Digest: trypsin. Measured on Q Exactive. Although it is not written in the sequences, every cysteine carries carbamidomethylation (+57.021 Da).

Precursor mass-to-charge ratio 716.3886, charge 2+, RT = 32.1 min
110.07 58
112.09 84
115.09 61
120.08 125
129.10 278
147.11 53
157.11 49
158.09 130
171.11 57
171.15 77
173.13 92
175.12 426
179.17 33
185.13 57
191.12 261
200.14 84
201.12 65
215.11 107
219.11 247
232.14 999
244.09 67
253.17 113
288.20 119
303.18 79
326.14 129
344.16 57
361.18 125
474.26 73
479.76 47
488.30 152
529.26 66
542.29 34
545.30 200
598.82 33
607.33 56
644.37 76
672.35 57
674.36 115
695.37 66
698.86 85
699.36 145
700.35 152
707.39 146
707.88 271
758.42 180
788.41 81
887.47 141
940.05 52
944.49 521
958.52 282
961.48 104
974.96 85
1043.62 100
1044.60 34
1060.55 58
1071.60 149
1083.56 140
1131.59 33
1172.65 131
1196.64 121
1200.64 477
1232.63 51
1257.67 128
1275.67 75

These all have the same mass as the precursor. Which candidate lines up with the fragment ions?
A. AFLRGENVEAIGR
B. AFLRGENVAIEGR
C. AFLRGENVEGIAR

Final answer: B, AFLRGENVAIEGR. Per candidate, the matched b and y ions number 14 for A, 19 for B and 12 for C.

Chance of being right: 99%
Assigned peaks:
* 232.14 = y2
* 944.49 = y9
* 1200.64 = b11
* 175.12 = y1
* 958.52 = b9
* 707.88 = precursor-NH3 2+
* 191.12 = a2
* 219.11 = b2
* 545.30 = y5
* 758.42 = y7
* 488.30 = b4
* 1071.60 = b10
* 707.39 = precursor-H2O 2+
* 887.47 = b8
* 1083.56 = y10-NH3
* 158.09 = y1-NH3
* 1257.67 = b12
* 120.08 = immonium F
* 361.18 = y3
* 1196.64 = y11-NH3
* 674.36 = b6
* 215.11 = y2-NH3
* 112.09 = immonium R-NH3
* 788.41 = b7
* 644.37 = y6
* 474.26 = y4
* 244.09 = internal-EN
* 185.13 = internal-AI
* 171.11 = internal-VA
* 672.35 = y12-NH3 2+
* 344.16 = y3-NH3
* 607.33 = y11 2+
* 157.11 = y1-H2O
* 479.76 = b9 2+
* 542.29 = y10-NH3 2+
* 598.82 = y11-NH3 2+